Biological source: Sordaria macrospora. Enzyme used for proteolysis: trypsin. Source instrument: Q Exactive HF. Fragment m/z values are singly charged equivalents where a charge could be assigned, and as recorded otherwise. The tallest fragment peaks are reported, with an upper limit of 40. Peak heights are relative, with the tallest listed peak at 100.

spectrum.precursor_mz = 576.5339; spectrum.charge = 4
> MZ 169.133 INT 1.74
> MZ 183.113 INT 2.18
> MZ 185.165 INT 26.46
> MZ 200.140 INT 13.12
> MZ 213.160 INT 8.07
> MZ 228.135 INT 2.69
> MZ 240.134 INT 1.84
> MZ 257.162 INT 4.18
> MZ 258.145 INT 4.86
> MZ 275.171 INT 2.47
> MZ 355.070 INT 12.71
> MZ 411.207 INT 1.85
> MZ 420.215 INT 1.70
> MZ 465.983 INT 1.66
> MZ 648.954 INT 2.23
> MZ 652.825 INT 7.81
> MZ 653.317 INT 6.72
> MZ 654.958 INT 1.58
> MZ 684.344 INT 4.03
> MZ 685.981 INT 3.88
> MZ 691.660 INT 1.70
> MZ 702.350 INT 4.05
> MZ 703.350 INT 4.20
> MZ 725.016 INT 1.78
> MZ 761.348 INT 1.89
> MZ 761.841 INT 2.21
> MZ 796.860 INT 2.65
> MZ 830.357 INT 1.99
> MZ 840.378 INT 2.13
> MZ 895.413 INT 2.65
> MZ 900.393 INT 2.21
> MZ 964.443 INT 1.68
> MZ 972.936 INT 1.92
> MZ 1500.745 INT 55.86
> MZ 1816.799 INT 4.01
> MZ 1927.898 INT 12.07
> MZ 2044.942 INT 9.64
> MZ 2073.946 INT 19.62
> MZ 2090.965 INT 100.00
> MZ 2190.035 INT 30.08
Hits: {"IVYLRPGYGSSSSS[+27.9949]HNASHQK": 0.10, "IVYLRPGYGS[+27.9949]SSSSHNASHQK": 0.05, "IVYLRPGYGSS[+27.9949]SSSHNASHQK": 0.05, "IVYLRPGYGSSS[+27.9949]SSHNASHQK": 0.05}
Explained peaks (best match):
- 275.17: y2
- 684.34: y6
- 411.21: y7++
- 1927.90: y18
- 2090.97: y19
- 2190.04: y20
- 213.16: b2
- 257.16: y2-H2O
- 258.15: y2-NH3
- 2073.95: y19-NH3
- 185.17: a2